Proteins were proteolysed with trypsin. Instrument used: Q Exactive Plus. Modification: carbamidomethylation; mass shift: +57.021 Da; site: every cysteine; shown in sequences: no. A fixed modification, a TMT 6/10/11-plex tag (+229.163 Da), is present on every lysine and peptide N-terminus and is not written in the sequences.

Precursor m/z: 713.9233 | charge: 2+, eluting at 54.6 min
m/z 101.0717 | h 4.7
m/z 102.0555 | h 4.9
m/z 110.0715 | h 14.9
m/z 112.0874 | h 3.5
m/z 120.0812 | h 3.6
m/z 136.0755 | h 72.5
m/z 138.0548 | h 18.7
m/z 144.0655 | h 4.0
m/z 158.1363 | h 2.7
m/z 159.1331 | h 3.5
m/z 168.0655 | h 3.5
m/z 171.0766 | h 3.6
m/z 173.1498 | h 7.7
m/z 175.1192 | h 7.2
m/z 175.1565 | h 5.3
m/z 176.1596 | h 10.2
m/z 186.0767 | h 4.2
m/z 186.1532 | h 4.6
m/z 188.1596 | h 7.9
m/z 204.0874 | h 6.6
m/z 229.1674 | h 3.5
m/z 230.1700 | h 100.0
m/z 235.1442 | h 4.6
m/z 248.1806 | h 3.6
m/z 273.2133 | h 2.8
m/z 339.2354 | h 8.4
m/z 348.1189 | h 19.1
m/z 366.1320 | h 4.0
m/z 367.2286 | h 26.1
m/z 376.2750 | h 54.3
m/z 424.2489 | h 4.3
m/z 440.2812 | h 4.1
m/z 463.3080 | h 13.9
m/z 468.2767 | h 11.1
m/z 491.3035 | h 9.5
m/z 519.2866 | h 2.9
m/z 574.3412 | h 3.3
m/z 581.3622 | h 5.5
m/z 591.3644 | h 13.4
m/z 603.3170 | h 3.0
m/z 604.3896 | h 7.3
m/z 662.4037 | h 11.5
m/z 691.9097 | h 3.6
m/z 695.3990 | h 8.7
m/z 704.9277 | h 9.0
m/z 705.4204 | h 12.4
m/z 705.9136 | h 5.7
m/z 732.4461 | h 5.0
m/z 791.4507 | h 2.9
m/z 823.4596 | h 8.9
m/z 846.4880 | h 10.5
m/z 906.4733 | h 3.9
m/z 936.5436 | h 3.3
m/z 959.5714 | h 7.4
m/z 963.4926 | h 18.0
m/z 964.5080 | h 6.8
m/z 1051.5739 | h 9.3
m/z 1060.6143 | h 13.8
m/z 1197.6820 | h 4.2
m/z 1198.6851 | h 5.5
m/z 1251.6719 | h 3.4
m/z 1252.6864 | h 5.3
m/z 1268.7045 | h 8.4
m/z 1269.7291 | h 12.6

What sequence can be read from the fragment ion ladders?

Taking the precursor at m/z 713.9233 with its charge of 2+, we get a neutral mass of 1425.832 Da.

y-ion series, C-terminus onward, starting at 19.018 (water plus a proton):
y1 376.2750: +357.2572 = K(+229.16)
y2 491.3035: +115.0285 = D
y3 604.3896: +113.0861 = L/I
y4 732.4461: +128.0565 = Q
y5 846.4880: +114.0419 = N
y6 959.5714: +113.0834 = L/I
y7 1060.6143: +101.0429 = T
End of the y ladder to MH+: 366.23 = H with the terminal +229.16

b ladder (N-terminus first), start = proton (1.007):
b1 367.2286: +366.2213 = H with the terminal +229.16
b2 468.2767: +101.0481 = T
b3 581.3622: +113.0855 = L/I
b4 695.3990: +114.0368 = N
b5 823.4596: +128.0606 = Q
b6 936.5436: +113.0840 = L/I
b7 1051.5739: +115.0303 = D
MH+ - H2O - last b ion: 357.25 = K(+229.16)

Assigned peptide HTLNQIDK, theoretical mass 1425.835 Da. The steps do not tell L from I, so the letters chosen there are not shown by the ladders.

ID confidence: 99%
Assigned peaks: {"101.0717": "Q immonium", "110.0715": "H immonium", "230.1700": "cleaved tag", "339.2354": "a1", "367.2286": "b1", "376.2750": "y1", "440.2812": "a2", "468.2767": "b2", "491.3035": "y2", "581.3622": "b3", "604.3896": "y3", "695.3990": "b4", "704.9277": "precursor-H2O++", "705.4204": "precursor-NH3++", "732.4461": "y4", "823.4596": "b5", "846.4880": "y5", "936.5436": "b6", "959.5714": "y6", "1051.5739": "b7", "1060.6143": "y7"}